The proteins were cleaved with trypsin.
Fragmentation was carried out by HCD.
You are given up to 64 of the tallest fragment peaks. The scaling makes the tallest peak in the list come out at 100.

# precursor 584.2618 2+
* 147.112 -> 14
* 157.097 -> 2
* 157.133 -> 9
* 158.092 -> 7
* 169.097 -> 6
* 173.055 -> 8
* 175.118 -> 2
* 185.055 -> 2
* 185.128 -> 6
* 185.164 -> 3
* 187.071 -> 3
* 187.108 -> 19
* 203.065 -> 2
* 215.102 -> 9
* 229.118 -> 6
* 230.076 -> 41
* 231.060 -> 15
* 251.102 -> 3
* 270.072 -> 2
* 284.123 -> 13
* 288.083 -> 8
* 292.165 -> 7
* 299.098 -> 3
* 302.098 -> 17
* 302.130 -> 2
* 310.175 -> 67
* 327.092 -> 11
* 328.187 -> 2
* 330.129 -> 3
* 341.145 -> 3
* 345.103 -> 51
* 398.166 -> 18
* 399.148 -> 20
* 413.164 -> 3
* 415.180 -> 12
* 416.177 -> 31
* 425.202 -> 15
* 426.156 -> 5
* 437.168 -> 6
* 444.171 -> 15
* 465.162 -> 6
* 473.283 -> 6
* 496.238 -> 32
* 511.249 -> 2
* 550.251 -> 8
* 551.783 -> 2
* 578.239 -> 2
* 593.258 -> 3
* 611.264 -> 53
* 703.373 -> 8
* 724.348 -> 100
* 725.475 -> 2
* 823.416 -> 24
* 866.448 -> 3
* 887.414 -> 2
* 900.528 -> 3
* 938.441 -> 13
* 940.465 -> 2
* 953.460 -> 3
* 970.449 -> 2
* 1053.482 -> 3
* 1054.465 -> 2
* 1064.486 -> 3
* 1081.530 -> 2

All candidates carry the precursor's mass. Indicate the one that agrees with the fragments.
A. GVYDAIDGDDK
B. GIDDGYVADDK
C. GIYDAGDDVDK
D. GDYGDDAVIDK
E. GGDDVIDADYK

GGDDVIDADYK, option E. Matched b and y ions: 2 for A, 1 for B, 1 for C, 2 for D and 11 for E.

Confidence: very strong
Fragment assignments: 147.112 = y1, 173.055 = int(GD), 187.071 = int(DA), 187.108 = int(DV-CO), 203.065 = int(DD-CO), 215.102 = int(DV), 229.118 = int(ID), 230.076 = b3, 231.060 = int(DD), 288.083 = int(GDD), 292.165 = y2-H2O, 302.098 = int(DAD), 310.175 = y2, 327.092 = b4-H2O, 328.187 = int(DVI), 330.129 = int(DDV), 345.103 = b4, 415.180 = int(IDAD), 416.177 = a5, 425.202 = y3, 426.156 = b5-H2O, 444.171 = b5, 465.162 = int(DADY), 496.238 = y4, 593.258 = y5-H2O, 611.264 = y5, 724.348 = y6, 823.416 = y7, 938.441 = y8